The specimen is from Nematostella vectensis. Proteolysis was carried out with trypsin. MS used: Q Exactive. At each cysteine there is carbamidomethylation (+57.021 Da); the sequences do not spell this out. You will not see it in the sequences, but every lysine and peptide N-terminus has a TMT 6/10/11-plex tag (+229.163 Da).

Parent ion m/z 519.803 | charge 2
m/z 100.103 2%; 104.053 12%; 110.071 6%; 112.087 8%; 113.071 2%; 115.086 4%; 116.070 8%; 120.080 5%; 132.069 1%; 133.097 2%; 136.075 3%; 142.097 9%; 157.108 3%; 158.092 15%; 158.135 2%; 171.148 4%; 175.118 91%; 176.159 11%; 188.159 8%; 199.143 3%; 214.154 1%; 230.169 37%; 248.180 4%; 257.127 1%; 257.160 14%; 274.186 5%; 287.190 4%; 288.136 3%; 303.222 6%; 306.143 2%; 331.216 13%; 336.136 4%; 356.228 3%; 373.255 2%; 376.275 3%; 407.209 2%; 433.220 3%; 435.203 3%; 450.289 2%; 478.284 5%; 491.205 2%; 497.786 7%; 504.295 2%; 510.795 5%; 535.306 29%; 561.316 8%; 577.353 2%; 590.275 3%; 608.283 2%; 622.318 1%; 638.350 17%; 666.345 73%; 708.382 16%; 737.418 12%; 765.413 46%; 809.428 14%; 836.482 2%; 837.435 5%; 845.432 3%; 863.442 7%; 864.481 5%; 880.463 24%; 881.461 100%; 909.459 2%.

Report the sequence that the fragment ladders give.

The precursor sits at m/z 519.803 with charge 2+, so the neutral mass is 1037.591 Da.

y ions, from the C-terminus, starting at water plus a proton (19.018):
y1 175.118: +156.100 = R
y2 274.186: +99.068 = V
y3 373.255: +99.069 = V
y4 504.295: +131.040 = M
y5 561.316: +57.021 = G
y6 708.382: +147.066 = F
Between the last y ion and the whole peptide (MH+): 330.22 = T with the terminal +229.16

b series from the N-terminal end, starting value H+ (1.007):
b1 331.216: +330.209 = T with the terminal +229.16
b2 478.284: +147.068 = F
b3 535.306: +57.022 = G
b4 666.345: +131.039 = M
b5 765.413: +99.068 = V
b6 864.481: +99.068 = V
End of the b ladder to MH+ - H2O: 156.11 = R

The sequence assigned to this spectrum is TFGMVVR, and its computed mass is 1037.589 Da.

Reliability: 99%
Peak assignments:
175.118 → y1
666.345 → b4
765.413 → b5
230.169 → whole tag
535.306 → b3
638.350 → a4
708.382 → y6
158.092 → y1-NH3
257.160 → y2-NH3
331.216 → b1
104.053 → immonium M
737.418 → a5
561.316 → y5
112.087 → immonium R-NH3
303.222 → a1
864.481 → b6
510.795 → prec-H2O 2+
478.284 → b2
120.080 → immonium F
274.186 → y2
336.136 → FGM internal
171.148 → VV-CO internal
199.143 → VV internal
356.228 → y3-NH3
288.136 → GMV internal
435.203 → FGMV internal
157.108 → y1-H2O
836.482 → a6
373.255 → y3
504.295 → y4
450.289 → a2